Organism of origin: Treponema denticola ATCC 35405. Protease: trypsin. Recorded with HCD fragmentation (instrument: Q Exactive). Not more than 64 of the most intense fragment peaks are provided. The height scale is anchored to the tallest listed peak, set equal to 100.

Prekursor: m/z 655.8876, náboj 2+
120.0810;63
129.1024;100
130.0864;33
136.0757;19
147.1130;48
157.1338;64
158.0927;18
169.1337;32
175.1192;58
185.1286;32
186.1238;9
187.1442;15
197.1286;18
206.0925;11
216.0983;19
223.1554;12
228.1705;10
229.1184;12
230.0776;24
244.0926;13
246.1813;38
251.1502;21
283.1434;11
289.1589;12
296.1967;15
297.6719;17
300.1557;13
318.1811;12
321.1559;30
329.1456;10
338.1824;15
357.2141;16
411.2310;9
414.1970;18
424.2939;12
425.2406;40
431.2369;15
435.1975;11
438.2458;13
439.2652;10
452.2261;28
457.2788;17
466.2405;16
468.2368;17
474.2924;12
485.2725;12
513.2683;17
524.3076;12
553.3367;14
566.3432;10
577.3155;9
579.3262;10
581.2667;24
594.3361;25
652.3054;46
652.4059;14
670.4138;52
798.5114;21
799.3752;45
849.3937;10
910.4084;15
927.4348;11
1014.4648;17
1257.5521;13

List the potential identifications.
ALDNVKPVVEVK
Est. probability: 0.99

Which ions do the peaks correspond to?
129.1024 [y1-H2O] | 157.1338 [a2] | 670.4138 [y6] | 147.1130 [y1] | 425.2406 [int(PVVE)] | 246.1813 [y2] | 130.0864 [y1-NH3] | 185.1286 [b2] | 798.5114 [y7] | 414.1970 [b4] | 513.2683 [b5] | 357.2141 [y3-H2O] | 296.1967 [int(PVV)] | 652.4059 [y6-H2O] | 300.1557 [b3] | 424.2939 [int(VKPV)] | 485.2725 [a5] | 524.3076 [int(PVVEV)] | 474.2924 [y4] | 439.2652 [int(NVKP)] | 329.1456 [int(DNV)] | 228.1705 [y2-H2O]

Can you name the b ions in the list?
b2, b3, b4 and b5.

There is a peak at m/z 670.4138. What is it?
That's y6 at m/z 670.4138, in other words the last 6 residues (PVVEVK), charge 1+.

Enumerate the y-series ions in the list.
y1, y2, y4, y6 and y7.